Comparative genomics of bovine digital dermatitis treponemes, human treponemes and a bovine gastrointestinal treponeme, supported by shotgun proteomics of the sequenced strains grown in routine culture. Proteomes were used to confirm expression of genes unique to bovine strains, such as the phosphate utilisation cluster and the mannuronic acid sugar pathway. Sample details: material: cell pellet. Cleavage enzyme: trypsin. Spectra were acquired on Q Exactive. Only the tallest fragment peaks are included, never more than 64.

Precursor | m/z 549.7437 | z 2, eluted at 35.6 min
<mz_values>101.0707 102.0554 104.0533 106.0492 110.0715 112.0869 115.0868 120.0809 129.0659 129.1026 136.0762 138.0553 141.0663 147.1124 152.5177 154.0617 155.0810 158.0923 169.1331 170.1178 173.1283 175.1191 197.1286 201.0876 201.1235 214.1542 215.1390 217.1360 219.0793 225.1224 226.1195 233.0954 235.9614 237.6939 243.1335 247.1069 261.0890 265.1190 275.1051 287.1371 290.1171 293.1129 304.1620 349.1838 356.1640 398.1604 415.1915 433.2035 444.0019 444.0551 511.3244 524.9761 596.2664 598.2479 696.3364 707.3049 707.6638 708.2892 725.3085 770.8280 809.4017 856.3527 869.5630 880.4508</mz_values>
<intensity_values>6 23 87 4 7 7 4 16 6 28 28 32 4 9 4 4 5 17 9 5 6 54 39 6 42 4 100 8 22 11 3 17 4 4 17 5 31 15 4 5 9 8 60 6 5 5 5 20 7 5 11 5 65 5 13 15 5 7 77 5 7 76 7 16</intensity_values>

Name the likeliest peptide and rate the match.
ELMEYEER (0.99)

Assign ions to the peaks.
175.1191 y(1)
304.1620 y(2)
433.2035 y(3)
596.2664 y(4)
725.3085 y(5)
856.3527 y(6)
243.1335 b(2)
158.0923 y(1)-NH3
287.1371 y(2)-NH3
415.1915 y(3)-H2O
707.3049 y(5)-H2O
708.2892 y(5)-NH3
225.1224 b(2)-H2O
356.1640 b(3)-H2O
102.0554 a(1)
215.1390 a(2)
233.0954 internal-ME-CO
261.0890 internal-ME
265.1190 internal-EY-CO
293.1129 internal-EY
104.0533 imm M
112.0869 imm R-NH3
136.0762 imm Y

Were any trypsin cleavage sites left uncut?
The peptide contains none.

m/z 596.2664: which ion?
What appears at m/z 596.2664 is y(4), namely the last 4 residues (YEER), charge 1+.

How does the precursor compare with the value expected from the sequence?
Error +2.7 ppm vs. calculated m/z 549.7422.